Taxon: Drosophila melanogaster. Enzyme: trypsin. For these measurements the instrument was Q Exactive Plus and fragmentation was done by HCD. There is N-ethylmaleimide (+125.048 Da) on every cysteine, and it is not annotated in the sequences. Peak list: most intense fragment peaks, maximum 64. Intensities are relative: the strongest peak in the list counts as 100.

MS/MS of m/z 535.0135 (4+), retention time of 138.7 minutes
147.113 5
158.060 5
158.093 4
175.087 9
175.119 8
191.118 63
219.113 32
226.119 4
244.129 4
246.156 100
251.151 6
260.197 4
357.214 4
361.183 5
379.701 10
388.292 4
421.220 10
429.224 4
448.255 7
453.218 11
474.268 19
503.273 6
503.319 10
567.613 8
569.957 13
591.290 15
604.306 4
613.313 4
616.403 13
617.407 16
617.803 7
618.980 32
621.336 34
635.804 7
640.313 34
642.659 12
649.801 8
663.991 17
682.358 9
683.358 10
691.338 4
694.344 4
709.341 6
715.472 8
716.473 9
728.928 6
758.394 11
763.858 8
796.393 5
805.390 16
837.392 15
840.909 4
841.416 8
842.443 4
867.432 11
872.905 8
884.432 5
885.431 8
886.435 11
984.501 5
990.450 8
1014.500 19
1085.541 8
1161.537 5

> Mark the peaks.
y_1 +R (175.119) | y_2 +A (246.156) | y_3 +D (361.183) | y_4 +I (474.268) | y_5 +F (621.336) | y_6 +H (758.394) | y_6++ (379.701) | y_7++ +M[+15.9949] (453.218) | y_14+++ (567.613) | y_15++ +A (886.435) | y_15+++ (591.290) | y_16+++ +F (640.313) | y_17+++ +A (663.991) | b_2 +FA (219.113) | y_1-NH3 (158.093) | y_5-NH3 (604.306) | y_7-CH4SO++ (421.220) | a_2 (191.118) | internal FAQR (503.273)

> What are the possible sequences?
1. FAFAQRPELGDM[+15.9949]HFIDAR (prob. 0.99)